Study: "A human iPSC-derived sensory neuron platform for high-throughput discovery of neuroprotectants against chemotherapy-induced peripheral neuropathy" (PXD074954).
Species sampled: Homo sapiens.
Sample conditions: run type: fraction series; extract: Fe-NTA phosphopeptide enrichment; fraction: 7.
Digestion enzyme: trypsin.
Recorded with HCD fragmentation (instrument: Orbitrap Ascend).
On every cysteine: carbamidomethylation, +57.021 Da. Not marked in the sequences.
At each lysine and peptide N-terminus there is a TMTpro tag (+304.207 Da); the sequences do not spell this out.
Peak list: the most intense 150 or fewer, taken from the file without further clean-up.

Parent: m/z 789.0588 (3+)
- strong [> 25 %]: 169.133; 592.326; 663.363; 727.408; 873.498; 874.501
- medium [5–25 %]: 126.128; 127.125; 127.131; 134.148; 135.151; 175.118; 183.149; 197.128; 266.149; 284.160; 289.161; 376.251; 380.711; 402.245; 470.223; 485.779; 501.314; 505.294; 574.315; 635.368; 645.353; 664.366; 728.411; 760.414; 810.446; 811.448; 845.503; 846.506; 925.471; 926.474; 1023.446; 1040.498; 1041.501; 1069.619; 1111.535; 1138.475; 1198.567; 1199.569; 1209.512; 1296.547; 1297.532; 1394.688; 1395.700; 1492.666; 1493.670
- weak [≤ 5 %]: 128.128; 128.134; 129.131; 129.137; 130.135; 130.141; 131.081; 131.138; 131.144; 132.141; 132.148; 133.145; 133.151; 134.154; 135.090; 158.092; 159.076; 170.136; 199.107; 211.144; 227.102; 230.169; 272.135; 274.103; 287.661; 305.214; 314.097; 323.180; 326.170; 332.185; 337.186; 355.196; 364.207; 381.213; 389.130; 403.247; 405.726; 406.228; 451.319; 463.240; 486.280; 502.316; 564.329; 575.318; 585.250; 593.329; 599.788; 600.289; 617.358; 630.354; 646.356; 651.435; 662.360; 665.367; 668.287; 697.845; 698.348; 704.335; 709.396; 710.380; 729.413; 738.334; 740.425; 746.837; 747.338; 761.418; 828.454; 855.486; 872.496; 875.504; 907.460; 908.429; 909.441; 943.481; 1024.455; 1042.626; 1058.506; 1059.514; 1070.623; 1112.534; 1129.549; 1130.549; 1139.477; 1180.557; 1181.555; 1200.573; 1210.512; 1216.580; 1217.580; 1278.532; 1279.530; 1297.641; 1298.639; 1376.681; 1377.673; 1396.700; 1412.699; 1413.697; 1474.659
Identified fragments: y1 +R at 175.12 | y2 +N at 289.16 | y3 +L at 402.25 | y4 +V at 501.31 | y5 +E at 630.35 | y6 +P at 727.41 | y6++ at 364.21 | y7 +T[Phospho] at 908.43 | y8 +D at 1023.45 | y9 +D at 1138.48 | y10 +A at 1209.51 | y11 +S at 1296.55 | y13 +PV at 1492.67 | y13++ at 746.84 | b1 +A at 376.25 | b2 +E at 505.29 | b3 +S at 592.33 | b4 +A at 663.36 | b5 +P at 760.41 | b6 +L at 873.50 | b8 +PV at 1069.62 | y1-NH3 at 158.09 | y2-NH3 at 272.14 | y6-H2O at 709.40 | y6-NH3 at 710.38 | y7-H3PO4 at 810.45 | y7-H3PO4++ at 405.73 | y8-H3PO4 at 925.47 | y8-H3PO4++ at 463.24 | y9-H3PO4 at 1040.50 | y10-H3PO4 at 1111.54 | y11-H3PO4 at 1198.57 | y11-H2O at 1278.53 | y11-H3PO4++ at 599.79 | y12-H3PO4 at 1297.64 | y13-H3PO4 at 1394.69 | y13-H2O at 1474.66 | y13-H3PO4++ at 697.85 | b3-H2O at 574.32 | b4-H2O at 645.35 | b6-H2O at 855.49 | a3 at 564.33 | a4 at 635.37 | a6 at 845.50 | internal SA-CO at 131.08 | internal SA at 159.08 | internal PV-CO at 169.13 | internal PL-CO at 183.15 | internal PV at 197.13 | internal PE-CO at 199.11 | internal PL at 211.14 | internal PE at 227.10 | internal PVS-H2O at 266.15 | internal SAD at 274.10 | internal PVS at 284.16 | internal PEV at 326.17 | internal PVSA at 355.20 | internal SADD at 389.13 | internal PVSAD at 470.22 | internal PVSADD at 585.25 | cleaved tag at 305.21 | reporter at 126.13 | reporter at 127.13 | reporter at 127.13 | reporter at 128.13 | reporter at 128.13 | reporter at 129.13 | reporter at 129.14 | reporter at 130.14 | reporter at 130.14 | reporter at 131.14 | reporter at 131.14 | reporter at 132.14 | reporter at 132.15 | reporter at 133.15 | reporter at 133.15 | reporter at 134.15 | reporter at 134.15 | reporter at 135.15 | internal PV-CO 13C at 170.14 | y3 13C at 403.25 | y7-H3PO4++ 13C at 406.23 | y4 13C at 502.32 | b3-H2O 13C at 575.32 | b3 13C at 593.33 | y11-H3PO4++ 13C at 600.29 | b4-H2O 13C at 646.36 | b4 13C at 664.37 | b4 13C2 at 665.37 | y13-H3PO4++ 13C at 698.35 | y6 13C at 728.41 | y6 13C2 at 729.41 | y13++ 13C at 747.34 | b5 13C at 761.42 | y7-H3PO4 13C at 811.45 | a6 13C at 846.51 | b6 13C at 874.50 | b6 13C2 at 875.50 | y8-H3PO4 13C at 926.47 | y8 13C at 1024.46 | y9-H3PO4 13C at 1041.50 | b8 13C at 1070.62 | y10-H3PO4 13C at 1112.53 | y9 13C at 1139.48 | y11-H3PO4 13C at 1199.57 | y11-H3PO4 13C2 at 1200.57 | y10 13C at 1210.51 | y11-H2O 13C at 1279.53 | y12-H3PO4 13C at 1298.64 | y13-H3PO4 13C at 1395.70 | y13-H3PO4 13C2 at 1396.70 | y13 13C at 1493.67
Sequences that fit:
* AESAPLPVSADDT[Phospho]PEVLNR: high
PTMs: phosphorylation on T13
Theoretical neutral mass: 2364.1535 Da
Precursor mass error: +0.5 ppm
Taxon: Homo sapiens
Residues the ladder does not order: P7-V8